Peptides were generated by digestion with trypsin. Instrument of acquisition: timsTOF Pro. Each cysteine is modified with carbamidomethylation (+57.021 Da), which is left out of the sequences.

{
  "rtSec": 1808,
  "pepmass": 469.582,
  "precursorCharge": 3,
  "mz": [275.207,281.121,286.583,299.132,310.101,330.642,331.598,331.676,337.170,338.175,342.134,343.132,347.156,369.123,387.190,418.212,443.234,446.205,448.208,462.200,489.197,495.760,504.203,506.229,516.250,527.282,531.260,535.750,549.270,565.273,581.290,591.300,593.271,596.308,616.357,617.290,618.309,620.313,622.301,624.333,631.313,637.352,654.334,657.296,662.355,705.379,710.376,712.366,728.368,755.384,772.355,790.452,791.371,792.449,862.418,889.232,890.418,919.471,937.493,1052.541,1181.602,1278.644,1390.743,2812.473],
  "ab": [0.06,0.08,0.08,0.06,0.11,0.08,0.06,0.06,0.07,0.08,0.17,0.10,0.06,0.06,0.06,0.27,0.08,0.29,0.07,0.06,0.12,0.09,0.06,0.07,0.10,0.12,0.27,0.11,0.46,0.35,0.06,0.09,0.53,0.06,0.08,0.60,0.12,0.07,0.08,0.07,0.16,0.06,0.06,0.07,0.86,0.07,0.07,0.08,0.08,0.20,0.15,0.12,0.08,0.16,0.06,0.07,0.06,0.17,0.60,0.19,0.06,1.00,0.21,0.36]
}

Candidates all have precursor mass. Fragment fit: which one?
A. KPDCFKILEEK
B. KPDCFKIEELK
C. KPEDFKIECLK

Answer: C, KPEDFKIECLK. The number of matched b and y ions is 3 for A, 3 for B and 9 for C.

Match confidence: almost certain, 99%
Annotation: 331.676 (y5(2+)) | 338.175 (b3-NH3) | 489.197 (int(PEDF)) | 516.250 (int(IECL)) | 531.260 (y4-H2O) | 549.270 (y4) | 565.273 (b9-H2O(2+)) | 591.300 (y9(2+)) | 617.290 (b5) | 622.301 (b10-NH3(2+)) | 631.313 (y10-NH3(2+)) | 662.355 (y5) | 728.368 (b6-NH3) | 790.452 (y6) | 1052.541 (y8) | 1181.602 (y9) | 1278.644 (y10)